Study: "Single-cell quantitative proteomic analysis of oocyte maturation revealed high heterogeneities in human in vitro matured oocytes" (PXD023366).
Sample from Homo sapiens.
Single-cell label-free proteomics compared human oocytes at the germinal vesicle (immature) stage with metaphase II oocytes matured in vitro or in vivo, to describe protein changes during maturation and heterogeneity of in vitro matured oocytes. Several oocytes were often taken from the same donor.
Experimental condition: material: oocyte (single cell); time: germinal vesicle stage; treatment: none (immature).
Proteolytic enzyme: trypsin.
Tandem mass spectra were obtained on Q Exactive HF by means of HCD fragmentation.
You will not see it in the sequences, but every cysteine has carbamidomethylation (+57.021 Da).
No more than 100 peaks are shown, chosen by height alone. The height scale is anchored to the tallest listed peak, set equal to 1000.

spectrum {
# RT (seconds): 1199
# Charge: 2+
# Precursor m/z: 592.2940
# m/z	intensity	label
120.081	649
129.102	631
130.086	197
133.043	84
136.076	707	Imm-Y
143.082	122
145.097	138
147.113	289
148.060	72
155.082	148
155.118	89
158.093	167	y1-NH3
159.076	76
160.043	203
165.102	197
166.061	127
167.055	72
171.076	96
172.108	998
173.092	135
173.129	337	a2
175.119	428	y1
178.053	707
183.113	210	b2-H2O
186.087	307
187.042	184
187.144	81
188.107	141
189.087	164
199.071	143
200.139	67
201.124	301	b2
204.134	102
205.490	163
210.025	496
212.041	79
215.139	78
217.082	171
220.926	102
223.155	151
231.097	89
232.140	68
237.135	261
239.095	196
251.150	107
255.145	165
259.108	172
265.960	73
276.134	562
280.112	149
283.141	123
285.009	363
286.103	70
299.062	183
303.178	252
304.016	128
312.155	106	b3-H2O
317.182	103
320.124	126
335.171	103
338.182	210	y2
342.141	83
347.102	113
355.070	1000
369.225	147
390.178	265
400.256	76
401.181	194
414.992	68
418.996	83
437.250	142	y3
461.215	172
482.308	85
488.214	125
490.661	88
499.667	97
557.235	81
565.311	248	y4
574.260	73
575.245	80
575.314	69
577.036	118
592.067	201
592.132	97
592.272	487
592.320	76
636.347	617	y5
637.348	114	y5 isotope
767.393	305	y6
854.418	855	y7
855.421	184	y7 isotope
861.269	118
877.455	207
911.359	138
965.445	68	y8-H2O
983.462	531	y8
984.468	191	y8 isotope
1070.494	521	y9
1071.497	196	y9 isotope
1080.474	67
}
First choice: LSESMAQVYR [99%]
Modified residues: none | Calculated mass: 1182.5703 Da | Error: +2.6 ppm | Intensity explained: 30% | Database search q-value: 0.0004 | Protein's organism: Homo sapiens